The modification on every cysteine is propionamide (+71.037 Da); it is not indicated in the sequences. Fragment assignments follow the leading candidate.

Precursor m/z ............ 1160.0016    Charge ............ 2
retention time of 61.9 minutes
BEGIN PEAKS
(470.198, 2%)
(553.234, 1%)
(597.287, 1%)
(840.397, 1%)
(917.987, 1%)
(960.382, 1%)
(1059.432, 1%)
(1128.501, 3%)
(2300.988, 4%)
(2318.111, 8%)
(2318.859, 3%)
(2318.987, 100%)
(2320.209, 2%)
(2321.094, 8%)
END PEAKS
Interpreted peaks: 597.287 [y5], 840.397 [y8 +GSV], 470.198 [b5], 1059.432 [b10], 553.234 [b6-H2O], 2318.987 [precursor]
Match: ASSHSTDLMEAM(+15.99)AMGSVEASYK, very low; or ASSHSTDLMEAMAM(+15.99)GSVEASYK, very low
Measured neutral mass: 2317.989 Da

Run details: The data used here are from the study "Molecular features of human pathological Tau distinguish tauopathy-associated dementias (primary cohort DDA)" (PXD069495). The origin of the sample is Homo sapiens. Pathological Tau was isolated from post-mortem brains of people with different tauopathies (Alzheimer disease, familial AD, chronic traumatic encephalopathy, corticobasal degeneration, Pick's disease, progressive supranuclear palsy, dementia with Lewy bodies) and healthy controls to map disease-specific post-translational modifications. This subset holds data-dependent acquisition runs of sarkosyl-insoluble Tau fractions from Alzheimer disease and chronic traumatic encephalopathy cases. Digestion was done with trypsin. For these measurements the instrument was timsTOF Pro.